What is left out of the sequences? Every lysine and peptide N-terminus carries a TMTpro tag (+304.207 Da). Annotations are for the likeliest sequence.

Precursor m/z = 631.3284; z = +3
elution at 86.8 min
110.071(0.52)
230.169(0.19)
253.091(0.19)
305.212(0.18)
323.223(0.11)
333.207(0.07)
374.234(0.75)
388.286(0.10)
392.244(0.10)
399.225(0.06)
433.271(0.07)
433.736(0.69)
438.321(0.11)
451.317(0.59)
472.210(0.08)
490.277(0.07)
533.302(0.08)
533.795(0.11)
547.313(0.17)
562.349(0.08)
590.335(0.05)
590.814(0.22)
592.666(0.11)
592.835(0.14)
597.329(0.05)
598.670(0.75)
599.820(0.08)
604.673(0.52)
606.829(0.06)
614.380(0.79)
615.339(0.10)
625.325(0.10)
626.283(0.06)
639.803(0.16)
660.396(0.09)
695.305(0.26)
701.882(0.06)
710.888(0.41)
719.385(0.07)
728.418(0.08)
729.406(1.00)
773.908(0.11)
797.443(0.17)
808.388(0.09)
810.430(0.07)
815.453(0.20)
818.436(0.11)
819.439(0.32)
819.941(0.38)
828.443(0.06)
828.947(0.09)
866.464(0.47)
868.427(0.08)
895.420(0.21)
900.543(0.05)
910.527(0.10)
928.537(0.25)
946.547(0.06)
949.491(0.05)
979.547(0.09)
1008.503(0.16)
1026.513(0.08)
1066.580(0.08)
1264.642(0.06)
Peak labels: 110.071 imm. H, 253.091 HD internal, 305.212 cleaved tag, 433.736 y(4)(2+), 451.317 y(1), 472.210 b(1), 490.277 y(5)(2+), 533.302 b(8)-98(2+), 533.795 y(6)(2+), 590.335 y(7)(2+), 590.814 b(9)-98(2+), 598.670 parent-98(3+), 614.380 y(2), 615.339 b(4)-98, 625.325 parent-18(3+), 626.283 b(3), 639.803 b(9)(2+), 695.305 b(4)-18, 701.882 y(10)-18(2+), 710.888 y(10)(2+), 728.418 b(5)-98, 729.406 y(3), 808.388 b(5)-18, 815.453 b(6)-98, 866.464 y(4), 895.420 b(6)-18, 928.537 b(7)-98, 979.547 y(5), 1008.503 b(7)-18, 1026.513 b(7), 1066.580 y(6)
Proposed sequence: S[Phospho]PGSLSLHDYK
Assignment confidence: 99%
Mods: phosphorylation on S1 | Molecular formula: C69[13C]14H133N16[15N]4O27P | Calculated monoisotopic mass: 1890.9738 Da | Precursor error: -5.5 ppm | Intensity explained: 64% | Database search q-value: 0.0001 | Neutral mass: 1890.963 Da | Order taken from the database: P2-G3

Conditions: Phosphoproteomics runs (pSer/pThr/pTyr) of TMT-labelled multiplexed samples, acquired in several TMT batches, each fractionated before LC-MS. Experimental condition: fraction: 7. The protein sample was treated with trypsin for digestion. Fragmented by HCD.